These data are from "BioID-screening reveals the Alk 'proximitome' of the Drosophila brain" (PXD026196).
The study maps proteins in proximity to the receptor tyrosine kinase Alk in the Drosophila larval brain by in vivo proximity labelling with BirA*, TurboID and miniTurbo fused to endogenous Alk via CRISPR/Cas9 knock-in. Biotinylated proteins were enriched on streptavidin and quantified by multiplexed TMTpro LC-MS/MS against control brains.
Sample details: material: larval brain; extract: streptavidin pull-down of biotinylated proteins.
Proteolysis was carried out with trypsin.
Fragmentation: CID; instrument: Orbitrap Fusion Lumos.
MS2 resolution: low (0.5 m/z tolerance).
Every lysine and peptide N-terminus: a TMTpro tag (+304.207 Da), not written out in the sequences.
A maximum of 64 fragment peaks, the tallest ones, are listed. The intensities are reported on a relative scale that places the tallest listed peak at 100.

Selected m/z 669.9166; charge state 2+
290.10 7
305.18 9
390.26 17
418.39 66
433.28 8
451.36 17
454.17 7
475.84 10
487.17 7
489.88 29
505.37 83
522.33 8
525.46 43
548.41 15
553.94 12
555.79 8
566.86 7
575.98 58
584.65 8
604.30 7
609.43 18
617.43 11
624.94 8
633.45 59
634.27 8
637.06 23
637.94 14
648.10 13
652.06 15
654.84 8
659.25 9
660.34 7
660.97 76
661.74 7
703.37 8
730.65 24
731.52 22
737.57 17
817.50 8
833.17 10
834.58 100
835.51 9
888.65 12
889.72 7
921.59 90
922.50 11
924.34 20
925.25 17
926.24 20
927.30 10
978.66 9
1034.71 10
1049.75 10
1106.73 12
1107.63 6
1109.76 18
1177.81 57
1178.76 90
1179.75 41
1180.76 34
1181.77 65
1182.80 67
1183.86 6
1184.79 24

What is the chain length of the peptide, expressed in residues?
8 residues.

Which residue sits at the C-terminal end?
K = lysine.

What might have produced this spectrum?
- LSPGASAK - 99%

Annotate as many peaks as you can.
451.36: y1
522.33: y2
609.43: y3
737.57: y5
834.58: y6
921.59: y7
418.39: b1
505.37: b2
730.65: b5
817.50: b6
888.65: b7
433.28: y1-H2O
660.97: prec-H2O++
835.51: y6 isotope
889.72: b7 isotope
922.50: y7 isotope